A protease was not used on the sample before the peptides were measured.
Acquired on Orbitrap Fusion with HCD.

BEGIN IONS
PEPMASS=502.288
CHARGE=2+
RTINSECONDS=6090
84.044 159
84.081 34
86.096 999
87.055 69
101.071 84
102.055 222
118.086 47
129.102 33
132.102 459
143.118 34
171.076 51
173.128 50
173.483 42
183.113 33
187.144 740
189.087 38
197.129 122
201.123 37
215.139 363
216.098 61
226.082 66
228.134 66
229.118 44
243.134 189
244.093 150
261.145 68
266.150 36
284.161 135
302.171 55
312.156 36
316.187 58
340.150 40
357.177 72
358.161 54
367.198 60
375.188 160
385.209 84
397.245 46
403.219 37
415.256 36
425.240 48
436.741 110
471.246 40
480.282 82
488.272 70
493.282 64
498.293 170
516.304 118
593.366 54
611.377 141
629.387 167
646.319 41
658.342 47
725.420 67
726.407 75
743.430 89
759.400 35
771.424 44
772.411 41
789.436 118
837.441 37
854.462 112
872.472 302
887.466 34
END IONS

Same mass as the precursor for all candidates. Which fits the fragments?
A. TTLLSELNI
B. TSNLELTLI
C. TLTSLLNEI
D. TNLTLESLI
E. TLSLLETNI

C, that is, TLTSLLNEI. Ion matches (b and y): 5 for A, 5 for B, 12 for C, 4 for D and 6 for E.

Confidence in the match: confident
Peaks accounted for:
mz,ion
132.102,y1
261.145,y2
375.188,y3
488.272,y4
789.436,y7
215.139,b2
316.187,b3
403.219,b4
516.304,b5
629.387,b6
743.430,b7
872.472,b8
243.134,y2-H2O
357.177,y3-H2O
358.161,y3-NH3
471.246,y4-NH3
771.424,y7-H2O
772.411,y7-NH3
197.129,b2-H2O
385.209,b4-H2O
498.293,b5-H2O
611.377,b6-H2O
725.420,b7-H2O
726.407,b7-NH3
854.462,b8-H2O
187.144,a2
493.282,prec-H2O^2+
171.076,internal-TS-H2O
173.128,internal-SL-CO
183.113,internal-SL-H2O
189.087,internal-TS
201.123,internal-SL
216.098,internal-NE-CO
226.082,internal-NE-H2O
228.134,internal-LN
244.093,internal-NE
284.161,internal-LTS-H2O
302.171,internal-LTS
415.256,internal-LTSL
84.044,Imm-E-H2O
86.096,Imm-L/I
87.055,Imm-N
102.055,Imm-E